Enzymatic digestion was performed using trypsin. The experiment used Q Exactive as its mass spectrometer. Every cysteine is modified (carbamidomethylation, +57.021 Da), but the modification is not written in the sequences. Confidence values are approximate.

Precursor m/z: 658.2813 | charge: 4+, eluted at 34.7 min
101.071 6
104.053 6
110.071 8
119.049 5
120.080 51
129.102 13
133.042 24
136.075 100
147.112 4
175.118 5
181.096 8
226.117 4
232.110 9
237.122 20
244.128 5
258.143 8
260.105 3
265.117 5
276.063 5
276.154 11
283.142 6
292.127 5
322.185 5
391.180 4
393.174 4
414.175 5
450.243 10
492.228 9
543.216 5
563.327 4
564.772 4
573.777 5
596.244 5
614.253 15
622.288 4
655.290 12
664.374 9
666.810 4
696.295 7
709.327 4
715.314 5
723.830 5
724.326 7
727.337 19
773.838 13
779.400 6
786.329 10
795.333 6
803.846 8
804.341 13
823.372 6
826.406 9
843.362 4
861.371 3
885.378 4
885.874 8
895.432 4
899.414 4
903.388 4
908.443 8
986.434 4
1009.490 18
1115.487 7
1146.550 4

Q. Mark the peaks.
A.
- immonium Y, 136.08
- immonium F, 120.08
- immonium C(cam), 133.04
- a2, 237.12
- y8, 1009.49
- y13++ 13C, 804.34
- y3, 450.24
- y5, 664.37
- y7, 908.44
- y14++ 13C, 885.87
- y13++, 803.85
- immonium H, 110.07
- b6-H2O, 696.30
- y12++ 13C, 724.33
- immonium Q, 101.07
- y13-NH3++, 795.33
- y6, 779.40
- y1, 175.12
- y12++, 723.83
- b2, 265.12
- y9++, 573.78
- y12-NH3++, 715.31
- internal CD, 276.06
- internal YQ, 292.13
- y2, 322.19
- y10-NH3++, 622.29
- y9-H2O++, 564.77
- b7-H2O, 843.36
- b3, 393.17
- y14++, 885.38
- y9, 1146.55
- y4, 563.33
- b7, 861.37

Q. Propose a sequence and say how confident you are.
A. TYQASYFYCDANHTEDTIQFR (0.99)

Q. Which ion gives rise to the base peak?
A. Assignment for m/z 136.075: immonium Y, i.e. the immonium ion of tyrosine.